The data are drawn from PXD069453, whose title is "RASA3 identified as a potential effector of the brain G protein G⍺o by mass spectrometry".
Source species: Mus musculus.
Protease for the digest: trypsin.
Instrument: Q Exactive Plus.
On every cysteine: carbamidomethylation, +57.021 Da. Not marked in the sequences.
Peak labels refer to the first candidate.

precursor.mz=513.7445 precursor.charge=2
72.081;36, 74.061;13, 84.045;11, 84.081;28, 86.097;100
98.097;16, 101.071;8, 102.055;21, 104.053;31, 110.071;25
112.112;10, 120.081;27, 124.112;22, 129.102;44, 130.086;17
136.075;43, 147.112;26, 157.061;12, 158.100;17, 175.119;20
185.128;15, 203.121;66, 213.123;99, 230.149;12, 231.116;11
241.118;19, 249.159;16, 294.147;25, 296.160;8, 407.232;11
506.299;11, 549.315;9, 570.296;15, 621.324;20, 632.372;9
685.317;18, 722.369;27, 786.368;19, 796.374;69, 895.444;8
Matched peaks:
  175.119 y1
  549.315 y4
  796.374 y6
  895.444 y7
  231.116 b2
  203.121 a2
  72.081 Imm-V
  86.097 Imm-L/I
  104.053 Imm-M
  120.081 Imm-F
Putative IDs:
* MVSCNIFR: 0.98
Modifications: only the fixed ones
Molecular formula: C43H71N13O12S2
Calculated monoisotopic mass: 1025.4787 Da
Precursor mass error: -4.1 ppm
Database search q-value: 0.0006
Protein: Serine/threonine-protein phosphatase 2A 56 kDa regulatory subunit epsilon isoform (Ppp2r5e, Q61151)
Residues: 118-125
Organism: Mus musculus
Neutral mass: 1025.474 Da
Order not shown by the fragments: S3-C4, N5-F7